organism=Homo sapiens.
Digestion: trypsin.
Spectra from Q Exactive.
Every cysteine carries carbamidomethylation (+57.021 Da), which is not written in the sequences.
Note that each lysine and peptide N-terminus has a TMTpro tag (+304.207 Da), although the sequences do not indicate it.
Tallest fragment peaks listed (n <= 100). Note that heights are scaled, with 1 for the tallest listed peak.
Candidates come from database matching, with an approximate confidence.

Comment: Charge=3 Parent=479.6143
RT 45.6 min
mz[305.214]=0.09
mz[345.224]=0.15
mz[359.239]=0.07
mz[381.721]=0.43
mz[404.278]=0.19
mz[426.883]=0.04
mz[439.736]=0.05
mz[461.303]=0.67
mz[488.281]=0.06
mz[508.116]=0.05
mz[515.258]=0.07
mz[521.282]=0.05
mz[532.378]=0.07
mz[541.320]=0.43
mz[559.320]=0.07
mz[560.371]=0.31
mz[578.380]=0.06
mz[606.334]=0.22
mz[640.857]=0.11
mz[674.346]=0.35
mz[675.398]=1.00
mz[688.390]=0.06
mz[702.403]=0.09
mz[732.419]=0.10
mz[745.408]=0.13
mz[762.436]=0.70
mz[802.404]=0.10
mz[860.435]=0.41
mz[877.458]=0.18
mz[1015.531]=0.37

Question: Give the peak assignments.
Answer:
| m/z | ion |
|---|---|
| 675.398 | b4 |
| 762.436 | y7 |
| 461.303 | b2 |
| 381.721 | y7 2+ |
| 541.320 | y5-NH3 |
| 860.435 | y8-NH3 |
| 560.371 | b3 |
| 404.278 | b1 |
| 877.458 | y8 |
| 345.224 | y3 |
| 745.408 | y7-NH3 |
| 732.419 | b5 |
| 305.214 | cleaved tag |
| 532.378 | a3 |
| 688.390 | y6-NH3 |

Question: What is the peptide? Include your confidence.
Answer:
#1 VGVN[Deamidated]GFGRIGR, probability 0.99

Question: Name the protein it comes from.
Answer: Glyceraldehyde-3-phosphate dehydrogenase (GAPDH, P04406), residues 6 to 16.

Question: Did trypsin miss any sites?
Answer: 1: after R8.